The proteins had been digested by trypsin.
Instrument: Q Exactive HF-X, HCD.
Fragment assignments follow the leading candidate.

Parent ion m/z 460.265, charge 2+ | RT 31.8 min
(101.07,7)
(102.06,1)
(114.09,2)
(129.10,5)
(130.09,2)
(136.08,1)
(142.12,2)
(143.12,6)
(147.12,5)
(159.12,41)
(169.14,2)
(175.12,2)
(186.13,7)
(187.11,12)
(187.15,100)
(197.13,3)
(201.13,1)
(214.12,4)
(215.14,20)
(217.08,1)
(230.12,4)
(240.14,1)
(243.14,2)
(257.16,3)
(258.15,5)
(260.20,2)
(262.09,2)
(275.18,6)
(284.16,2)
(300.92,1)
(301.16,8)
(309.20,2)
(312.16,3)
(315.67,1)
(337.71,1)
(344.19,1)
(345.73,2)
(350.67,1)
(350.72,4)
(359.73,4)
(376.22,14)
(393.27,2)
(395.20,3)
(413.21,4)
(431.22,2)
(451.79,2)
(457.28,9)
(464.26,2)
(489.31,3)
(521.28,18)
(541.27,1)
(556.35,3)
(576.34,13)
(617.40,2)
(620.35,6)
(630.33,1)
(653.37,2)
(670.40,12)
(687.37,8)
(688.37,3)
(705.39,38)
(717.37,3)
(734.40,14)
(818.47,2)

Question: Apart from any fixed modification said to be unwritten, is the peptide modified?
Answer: The answer is no.

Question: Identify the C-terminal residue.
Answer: Lysine (K)

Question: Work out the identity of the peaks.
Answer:
147.12  y1 +K
275.18  y2 +Q
376.22  y3 +T
489.31  y4 +I
576.34  y5 +S
705.39  y6 +E
818.47  y7 +L
215.14  b2 +TL
344.19  b3 +E
431.22  b4 +S
129.10  y1-H2O
130.09  y1-NH3
257.16  y2-H2O
258.15  y2-NH3
687.37  y6-H2O
688.37  y6-NH3
197.13  b2-H2O
413.21  b4-H2O
187.15  a2
201.13  int(SI)
217.08  int(ES)
230.12  int(TQ)
243.14  int(LE)
101.07  imm Q
102.06  imm E

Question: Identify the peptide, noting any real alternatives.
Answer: TLESITQK (near certain, 99%)

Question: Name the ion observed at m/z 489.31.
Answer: For m/z 489.31, the assignment is y4: the last 4 residues (ITQK), charge 1+.

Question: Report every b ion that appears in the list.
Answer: b2, b3 and b4.